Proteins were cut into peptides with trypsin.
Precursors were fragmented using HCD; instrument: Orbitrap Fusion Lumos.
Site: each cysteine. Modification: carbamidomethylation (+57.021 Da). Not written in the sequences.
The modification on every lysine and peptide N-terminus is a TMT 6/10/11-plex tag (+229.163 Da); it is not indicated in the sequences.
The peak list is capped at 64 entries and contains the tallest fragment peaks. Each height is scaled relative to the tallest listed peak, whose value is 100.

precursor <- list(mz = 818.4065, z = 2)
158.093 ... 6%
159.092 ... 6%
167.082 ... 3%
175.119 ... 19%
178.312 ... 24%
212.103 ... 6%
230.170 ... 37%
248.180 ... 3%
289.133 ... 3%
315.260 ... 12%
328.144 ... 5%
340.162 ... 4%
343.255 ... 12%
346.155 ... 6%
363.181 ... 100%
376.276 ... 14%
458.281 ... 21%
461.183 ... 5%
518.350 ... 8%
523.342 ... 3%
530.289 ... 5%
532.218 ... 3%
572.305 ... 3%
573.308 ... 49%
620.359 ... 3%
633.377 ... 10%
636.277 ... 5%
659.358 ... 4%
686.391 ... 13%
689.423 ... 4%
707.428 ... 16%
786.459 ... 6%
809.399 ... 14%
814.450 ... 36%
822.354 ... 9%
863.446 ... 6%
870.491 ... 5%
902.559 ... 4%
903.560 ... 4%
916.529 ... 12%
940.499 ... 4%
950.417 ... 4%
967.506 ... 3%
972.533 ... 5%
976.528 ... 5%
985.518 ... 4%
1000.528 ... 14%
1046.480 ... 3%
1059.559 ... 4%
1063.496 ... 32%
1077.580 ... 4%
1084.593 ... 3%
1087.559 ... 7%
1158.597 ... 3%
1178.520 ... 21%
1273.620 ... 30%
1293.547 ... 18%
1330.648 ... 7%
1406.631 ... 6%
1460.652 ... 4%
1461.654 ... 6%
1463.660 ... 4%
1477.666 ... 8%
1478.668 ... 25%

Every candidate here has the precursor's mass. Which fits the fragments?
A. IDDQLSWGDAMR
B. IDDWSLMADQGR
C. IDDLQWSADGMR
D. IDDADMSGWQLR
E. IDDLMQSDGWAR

C, i.e. IDDLQWSADGMR.

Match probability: 99%
Peaks accounted for:
158.093 y1-NH3+
159.092 imm(W)
175.119 y1+
230.170 intact tag
289.133 y2-NH3+
315.260 a1+
343.255 b1+
346.155 y3-NH3+
363.181 y3+
458.281 b2+
461.183 y4-NH3+
532.218 y5-NH3+
573.308 b3+
636.277 y6+
686.391 b4+
786.459 a5+
809.399 p-H2O++
814.450 b5+
822.354 y7+
950.417 y8+
972.533 a6+
1000.528 b6+
1046.480 y9-NH3+
1059.559 a7+
1063.496 y9+
1087.559 b7+
1158.597 b8+
1178.520 y10+
1273.620 b9+
1293.547 y11+
1330.648 b10+